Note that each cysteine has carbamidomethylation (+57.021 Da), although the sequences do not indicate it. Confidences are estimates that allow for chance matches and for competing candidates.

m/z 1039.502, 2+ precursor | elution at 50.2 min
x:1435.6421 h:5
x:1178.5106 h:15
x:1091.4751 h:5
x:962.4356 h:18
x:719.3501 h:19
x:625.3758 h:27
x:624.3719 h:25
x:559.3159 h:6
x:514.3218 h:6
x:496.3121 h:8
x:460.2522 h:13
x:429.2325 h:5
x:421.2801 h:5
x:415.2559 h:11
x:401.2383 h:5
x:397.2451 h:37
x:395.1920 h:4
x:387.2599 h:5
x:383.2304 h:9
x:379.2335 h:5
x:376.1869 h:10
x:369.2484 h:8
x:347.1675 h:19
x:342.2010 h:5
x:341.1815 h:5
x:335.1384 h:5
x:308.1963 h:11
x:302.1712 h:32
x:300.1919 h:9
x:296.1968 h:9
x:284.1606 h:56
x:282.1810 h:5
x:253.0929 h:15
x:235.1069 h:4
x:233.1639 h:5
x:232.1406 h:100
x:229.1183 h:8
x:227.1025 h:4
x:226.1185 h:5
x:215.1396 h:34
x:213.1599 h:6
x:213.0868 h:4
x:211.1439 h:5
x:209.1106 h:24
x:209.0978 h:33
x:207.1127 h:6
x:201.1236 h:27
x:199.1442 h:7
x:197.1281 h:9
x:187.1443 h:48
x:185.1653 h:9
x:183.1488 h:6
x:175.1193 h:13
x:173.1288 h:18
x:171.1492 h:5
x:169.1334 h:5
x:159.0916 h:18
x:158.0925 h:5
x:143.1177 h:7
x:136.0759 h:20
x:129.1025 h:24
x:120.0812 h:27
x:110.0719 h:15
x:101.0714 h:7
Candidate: TLSLVESGISEGADCVLDGR
Confidence in the match: 0.99
Share of listed intensity explained: 60%
Cleavages seen: 14 of 19
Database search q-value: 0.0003
Order not shown by the fragments: T1-L2, S7-I9, G12-D14
What each peak is:
ion	m/z
y1-NH3	158.0925
LS-CO internal	173.1288
y1	175.1193
LV-CO internal	185.1653
a2	187.1443
b2-H2O	197.1281
LS internal	201.1236
LV internal	213.1599
b2	215.1396
VE internal	229.1183
y2	232.1406
SLV-H2O internal	282.1810
b3-H2O	284.1606
SLV internal	300.1919
b3	302.1712
LVE internal	342.2010
y3	347.1675
a4	387.2599
b4-H2O	397.2451
b4	415.2559
SLVE internal	429.2325
y4	460.2522
b5-H2O	496.3121
b5	514.3218
y5	559.3159
y6	719.3501
y9	962.4356
y10	1091.4751
y11	1178.5106
y14	1435.6421

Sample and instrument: The sample was prepared from Macrostomum lignano. Recorded for this sample: strain: DV1. Cleavage enzyme: trypsin. Instrument: Q Exactive, HCD.